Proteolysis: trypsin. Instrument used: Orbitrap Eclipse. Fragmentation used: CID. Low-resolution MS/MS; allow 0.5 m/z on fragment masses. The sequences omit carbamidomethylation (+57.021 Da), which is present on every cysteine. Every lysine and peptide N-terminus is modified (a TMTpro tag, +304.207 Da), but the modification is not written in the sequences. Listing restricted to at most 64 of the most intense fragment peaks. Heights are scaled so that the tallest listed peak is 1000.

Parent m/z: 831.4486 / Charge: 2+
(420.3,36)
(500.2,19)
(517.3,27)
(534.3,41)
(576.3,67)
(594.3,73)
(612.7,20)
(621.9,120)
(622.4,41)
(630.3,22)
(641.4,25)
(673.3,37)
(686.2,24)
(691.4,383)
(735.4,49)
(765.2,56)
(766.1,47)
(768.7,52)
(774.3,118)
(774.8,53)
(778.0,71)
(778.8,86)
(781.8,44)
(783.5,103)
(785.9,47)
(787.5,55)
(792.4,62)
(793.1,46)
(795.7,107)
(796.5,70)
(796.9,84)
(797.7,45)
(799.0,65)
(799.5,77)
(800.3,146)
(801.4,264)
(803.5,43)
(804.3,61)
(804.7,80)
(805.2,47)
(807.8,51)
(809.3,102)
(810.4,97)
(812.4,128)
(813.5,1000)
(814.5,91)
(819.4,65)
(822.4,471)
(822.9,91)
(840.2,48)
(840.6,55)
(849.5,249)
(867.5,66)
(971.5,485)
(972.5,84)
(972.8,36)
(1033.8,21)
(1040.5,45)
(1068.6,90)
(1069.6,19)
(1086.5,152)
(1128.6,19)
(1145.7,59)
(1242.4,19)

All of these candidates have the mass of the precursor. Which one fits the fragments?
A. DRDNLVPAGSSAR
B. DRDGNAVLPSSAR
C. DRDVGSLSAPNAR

Result: B, DRDGNAVLPSSAR.

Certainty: confident
Fragment ions: 500.2 y5-NH3+; 517.3 y5+; 576.3 b2+; 621.9 y12++ or b9++; 630.3 y6+; 673.3 b3-H2O+; 691.4 b3+; 783.5 y8-NH3+; 800.3 y8+; 822.4 parent-H2O++; 971.5 y10+; 972.5 y10+ iso1; 1068.6 y11-H2O+; 1086.5 y11+; 1128.6 b8-NH3+; 1145.7 b8+